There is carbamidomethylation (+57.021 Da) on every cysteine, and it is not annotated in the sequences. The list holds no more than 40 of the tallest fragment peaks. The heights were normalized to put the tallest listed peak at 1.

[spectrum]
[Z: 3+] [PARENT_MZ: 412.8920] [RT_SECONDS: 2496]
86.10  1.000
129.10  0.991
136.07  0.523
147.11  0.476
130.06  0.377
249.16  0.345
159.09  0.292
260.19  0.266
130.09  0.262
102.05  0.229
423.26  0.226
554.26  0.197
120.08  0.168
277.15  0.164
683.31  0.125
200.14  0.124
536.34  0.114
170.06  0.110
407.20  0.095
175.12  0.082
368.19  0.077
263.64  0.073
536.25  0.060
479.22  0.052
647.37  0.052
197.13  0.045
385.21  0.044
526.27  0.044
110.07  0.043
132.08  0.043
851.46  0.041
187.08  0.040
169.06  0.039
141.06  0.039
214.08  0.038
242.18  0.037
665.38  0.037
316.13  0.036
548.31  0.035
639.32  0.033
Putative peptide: EGAKWELYIK
Probability: 99%
Mods: none; Molecular formula: C59H89N13O16; Monoisotopic mass: 1235.6550 Da; Mass error: -0.7 ppm; Intensity explained: 80%; Cleavages seen: 6 of 9; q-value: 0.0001; Protein: peptidylprolyl isomerase (PHATRDRAFT_9400, B7FPT3); Neutral mass: 1235.654 Da; Order taken from the database: E1-K4
Peak annotations: imm(L/I) at 86.10, a1 at 102.05, y1-H2O at 129.10, y1-NH3 at 130.09, imm(Y) at 136.07, y1 at 147.11, imm(W) at 159.09, b2-H2O at 169.06, int AK at 200.14, y2-H2O at 242.18, int LY-CO at 249.16, y2 at 260.19, int LY at 277.15, int WE at 316.13, b4-H2O at 368.19, y3 at 423.26, y4 at 536.34, b5-H2O at 554.26, y5-H2O at 647.37, y5 at 665.38, b6-H2O at 683.31, y6 at 851.46

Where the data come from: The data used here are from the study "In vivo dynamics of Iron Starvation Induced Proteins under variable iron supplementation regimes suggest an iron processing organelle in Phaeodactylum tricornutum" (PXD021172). The sample material stems from Phaeodactylum tricornutum. Experimental condition: material: cells. Digestion was done with trypsin. The measurements were made on Q Exactive Plus.